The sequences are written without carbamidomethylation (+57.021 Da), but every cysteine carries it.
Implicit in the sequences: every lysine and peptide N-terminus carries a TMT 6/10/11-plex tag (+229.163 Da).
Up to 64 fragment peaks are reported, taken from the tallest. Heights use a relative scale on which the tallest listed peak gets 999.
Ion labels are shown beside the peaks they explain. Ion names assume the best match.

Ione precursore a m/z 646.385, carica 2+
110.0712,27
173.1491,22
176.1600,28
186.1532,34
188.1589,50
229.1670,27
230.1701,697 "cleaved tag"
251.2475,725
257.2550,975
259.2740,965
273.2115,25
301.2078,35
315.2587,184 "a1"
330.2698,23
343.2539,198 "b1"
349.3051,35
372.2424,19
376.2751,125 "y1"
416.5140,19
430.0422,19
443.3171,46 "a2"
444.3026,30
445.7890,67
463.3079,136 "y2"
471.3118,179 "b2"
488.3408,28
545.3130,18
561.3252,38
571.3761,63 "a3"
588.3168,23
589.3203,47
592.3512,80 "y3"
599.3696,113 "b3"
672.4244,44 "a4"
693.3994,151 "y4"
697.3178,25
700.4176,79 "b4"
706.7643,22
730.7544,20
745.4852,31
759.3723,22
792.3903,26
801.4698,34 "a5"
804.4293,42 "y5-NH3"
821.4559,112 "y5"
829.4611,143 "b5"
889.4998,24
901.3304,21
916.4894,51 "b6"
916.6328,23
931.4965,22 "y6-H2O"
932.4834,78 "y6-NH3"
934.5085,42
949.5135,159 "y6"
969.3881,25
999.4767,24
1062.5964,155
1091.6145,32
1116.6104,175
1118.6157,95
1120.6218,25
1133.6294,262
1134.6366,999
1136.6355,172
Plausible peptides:
1) LQQTESK	high
Modifications: only the fixed ones
Formula: C50[13C]8H100N12[15N]2O18
Monoisotopic mass: 1290.7549 Da
Bond coverage: 6 of 6
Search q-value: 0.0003
Neutral mass: 1290.755 Da
Residues the ladder does not order: none

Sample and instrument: Sample: Mytilus galloprovincialis. Conditions of this sample: run type: fraction series; material: gills; mixed conditions: control, solvent control (acetone) and TDCPP 10 µg/L at 7 and 28 days; extract: high pH reversed-phase peptide fraction; fraction: fraction 4. The digesting enzyme was trypsin. MS/MS acquired on LTQ Orbitrap Elite.